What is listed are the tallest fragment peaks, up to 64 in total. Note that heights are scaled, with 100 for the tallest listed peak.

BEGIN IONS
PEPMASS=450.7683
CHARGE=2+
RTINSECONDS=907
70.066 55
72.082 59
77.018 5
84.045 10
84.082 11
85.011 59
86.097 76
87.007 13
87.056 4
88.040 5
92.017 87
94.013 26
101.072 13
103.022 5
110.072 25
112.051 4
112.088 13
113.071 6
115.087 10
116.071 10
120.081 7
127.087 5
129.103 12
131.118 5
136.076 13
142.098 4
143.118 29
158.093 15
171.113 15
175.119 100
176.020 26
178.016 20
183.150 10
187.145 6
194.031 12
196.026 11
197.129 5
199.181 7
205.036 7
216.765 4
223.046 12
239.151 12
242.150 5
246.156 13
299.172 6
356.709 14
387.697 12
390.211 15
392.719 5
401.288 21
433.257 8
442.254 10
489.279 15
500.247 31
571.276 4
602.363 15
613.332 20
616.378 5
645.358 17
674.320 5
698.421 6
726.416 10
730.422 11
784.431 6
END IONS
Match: VREDLLR
Confidence: 60%
Next best: something unlisted (40%)
Peak annotations:
175.119	y1+
86.097	imm. L/I
72.082	imm. V
500.247	b4+
401.288	y3+
613.332	b5+
645.358	y5+
158.093	y1-NH3+
112.088	imm. R-NH3
239.151	b2-NH3+
726.416	b6+
84.045	imm. E-H2O
442.254	prec-NH3++
698.421	a6+
784.431	y6-NH3+
88.040	imm. D
392.719	y6-NH3++

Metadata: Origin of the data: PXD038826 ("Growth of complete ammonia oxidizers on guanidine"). Sample organism: Candidatus Nitrospira inopinata. Enzymatic digestion was performed using trypsin. Which instrument and fragmentation? Q Exactive HF and HCD.